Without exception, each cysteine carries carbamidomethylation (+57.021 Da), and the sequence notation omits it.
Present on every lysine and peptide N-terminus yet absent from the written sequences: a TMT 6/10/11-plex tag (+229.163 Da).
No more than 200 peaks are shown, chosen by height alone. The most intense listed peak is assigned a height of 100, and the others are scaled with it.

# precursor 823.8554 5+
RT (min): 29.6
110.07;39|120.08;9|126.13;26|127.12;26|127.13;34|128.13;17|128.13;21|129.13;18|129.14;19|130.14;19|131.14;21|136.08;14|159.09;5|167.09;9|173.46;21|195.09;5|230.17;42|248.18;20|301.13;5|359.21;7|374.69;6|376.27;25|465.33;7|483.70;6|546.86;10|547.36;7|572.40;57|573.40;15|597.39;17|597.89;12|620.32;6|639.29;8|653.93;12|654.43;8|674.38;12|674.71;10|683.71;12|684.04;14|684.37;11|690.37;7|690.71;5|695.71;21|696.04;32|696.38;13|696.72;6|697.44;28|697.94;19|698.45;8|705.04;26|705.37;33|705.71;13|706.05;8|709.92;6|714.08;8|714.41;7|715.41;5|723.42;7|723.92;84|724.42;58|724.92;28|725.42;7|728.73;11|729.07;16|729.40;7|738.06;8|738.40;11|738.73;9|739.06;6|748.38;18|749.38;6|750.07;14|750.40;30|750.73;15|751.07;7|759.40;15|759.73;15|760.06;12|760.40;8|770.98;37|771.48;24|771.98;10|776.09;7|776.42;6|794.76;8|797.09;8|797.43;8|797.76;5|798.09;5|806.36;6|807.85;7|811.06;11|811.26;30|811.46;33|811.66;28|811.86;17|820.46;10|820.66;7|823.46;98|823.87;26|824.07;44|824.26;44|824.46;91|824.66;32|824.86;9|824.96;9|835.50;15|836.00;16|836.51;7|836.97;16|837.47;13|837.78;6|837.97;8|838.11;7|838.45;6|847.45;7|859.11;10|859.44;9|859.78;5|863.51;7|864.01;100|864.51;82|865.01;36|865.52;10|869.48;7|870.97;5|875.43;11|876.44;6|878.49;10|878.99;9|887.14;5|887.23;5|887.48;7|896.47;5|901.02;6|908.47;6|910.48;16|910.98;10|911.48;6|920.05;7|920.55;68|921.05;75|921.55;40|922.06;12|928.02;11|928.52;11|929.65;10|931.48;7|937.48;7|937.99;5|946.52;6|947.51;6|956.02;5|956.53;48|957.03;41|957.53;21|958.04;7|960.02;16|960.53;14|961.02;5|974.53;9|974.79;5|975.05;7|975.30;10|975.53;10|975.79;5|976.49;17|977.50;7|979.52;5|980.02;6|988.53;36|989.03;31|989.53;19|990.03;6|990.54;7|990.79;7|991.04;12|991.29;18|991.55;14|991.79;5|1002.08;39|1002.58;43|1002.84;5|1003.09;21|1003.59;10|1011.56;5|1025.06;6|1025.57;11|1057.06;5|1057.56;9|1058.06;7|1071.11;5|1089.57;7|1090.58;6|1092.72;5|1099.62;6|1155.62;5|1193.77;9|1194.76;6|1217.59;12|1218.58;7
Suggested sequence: EFNQVEIKPEM[Oxidation]VGHYLGEFSITYKPVK (99%)
PTMs: oxidation on M11 | Calculated mass: 4114.2625 Da | Precursor error: -5.3 ppm | Bonds covered: 23 of 26 | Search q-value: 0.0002 | Source protein: 40S ribosomal protein s15-like protein (CTHT_0009120, G0S084) | Protein's organism: Chaetomium thermophilum | Residues the ladder does not order: F2-N3, P9-E10, P25-V26
Assignments: [(376.27, "y1"), (572.40, "y3"), (929.65, "y4"), (465.33, "y4(2+)"), (1092.72, "y5"), (546.86, "y5(2+)"), (1193.77, "y6"), (597.39, "y6(2+)"), (653.93, "y7(2+)"), (697.44, "y8(2+)"), (770.98, "y9(2+)"), (835.50, "y10(2+)"), (864.01, "y11(2+)"), (920.55, "y12(2+)"), (1002.08, "y13(2+)"), (714.08, "y14(3+)"), (359.21, "b1"), (620.32, "b3"), (748.38, "b4"), (847.45, "b5"), (976.49, "b6"), (1089.57, "b7"), (723.92, "b8(2+)"), (836.97, "b10(2+)"), (910.48, "b11(2+)"), (960.02, "b12(2+)"), (988.53, "b13(2+)"), (1057.06, "b14(2+)"), (705.04, "b14(3+)"), (759.40, "b15(3+)"), (797.09, "b16(3+)"), (859.11, "b18(3+)"), (979.52, "b13-H2O(2+)"), (811.06, "precursor-CH4SO(5+)"), (167.09, "GH-CO internal"), (195.09, "GH internal"), (301.13, "HY internal"), (110.07, "immonium H"), (120.08, "immonium F"), (136.08, "immonium Y"), (230.17, "tag ion"), (126.13, "reporter"), (127.12, "reporter"), (127.13, "reporter"), (128.13, "reporter"), (128.13, "reporter"), (129.13, "reporter"), (129.14, "reporter"), (130.14, "reporter"), (131.14, "reporter"), (547.36, "y5(2+) 13C"), (573.40, "y3 13C"), (597.89, "y6(2+) 13C"), (654.43, "y7(2+) 13C"), (697.94, "y8(2+) 13C"), (698.45, "y8(2+) 13C2"), (705.37, "b14(3+) 13C"), (705.71, "b14(3+) 13C2"), (706.05, "b14(3+) 13C3"), (714.41, "y14(3+) 13C"), (724.42, "b8(2+) 13C"), (724.92, "b8(2+) 13C2"), (725.42, "b8(2+) 13C3"), (749.38, "b4 13C"), (759.73, "b15(3+) 13C"), (760.06, "b15(3+) 13C2"), (760.40, "b15(3+) 13C3"), (771.48, "y9(2+) 13C"), (771.98, "y9(2+) 13C2"), (797.43, "b16(3+) 13C"), (797.76, "b16(3+) 13C2"), (798.09, "b16(3+) 13C3"), (811.26, "precursor-CH4SO(5+) 13C"), (811.46, "precursor-CH4SO(5+) 13C2"), (811.66, "precursor-CH4SO(5+) 13C3"), (836.00, "y10(2+) 13C"), (836.51, "y10(2+) 13C2"), (837.47, "b10(2+) 13C"), (837.97, "b10(2+) 13C2"), (859.44, "b18(3+) 13C"), (859.78, "b18(3+) 13C2"), (864.51, "y11(2+) 13C"), (865.01, "y11(2+) 13C2"), (865.52, "y11(2+) 13C3"), (910.98, "b11(2+) 13C"), (911.48, "b11(2+) 13C2"), (921.05, "y12(2+) 13C"), (921.55, "y12(2+) 13C2"), (922.06, "y12(2+) 13C3"), (960.53, "b12(2+) 13C"), (961.02, "b12(2+) 13C2"), (977.50, "b6 13C"), (980.02, "b13-H2O(2+) 13C"), (989.03, "b13(2+) 13C"), (989.53, "b13(2+) 13C2"), (990.03, "b13(2+) 13C3"), (1002.58, "y13(2+) 13C"), (1003.09, "y13(2+) 13C2"), (1003.59, "y13(2+) 13C3"), (1057.56, "b14(2+) 13C"), (1058.06, "b14(2+) 13C2"), (1090.58, "b7 13C"), (1194.76, "y6 13C")]

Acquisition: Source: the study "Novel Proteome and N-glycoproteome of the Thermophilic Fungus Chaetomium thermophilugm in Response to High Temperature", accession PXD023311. Source organism: Thermochaetoides thermophila. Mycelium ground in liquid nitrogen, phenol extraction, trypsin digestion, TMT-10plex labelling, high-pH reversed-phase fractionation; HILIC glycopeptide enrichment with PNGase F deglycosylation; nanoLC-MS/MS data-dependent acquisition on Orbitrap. Conditions of this sample: strain: CGMCC 3.17990; material: mycelium; medium: CCM medium; time: 3 days growth; temperature: 30, 50 and 55 °C mixed in one TMT set; fraction: 14. Proteolysis: trypsin. The mass spectrometer used was Q Exactive Plus, with HCD as the fragmentation method.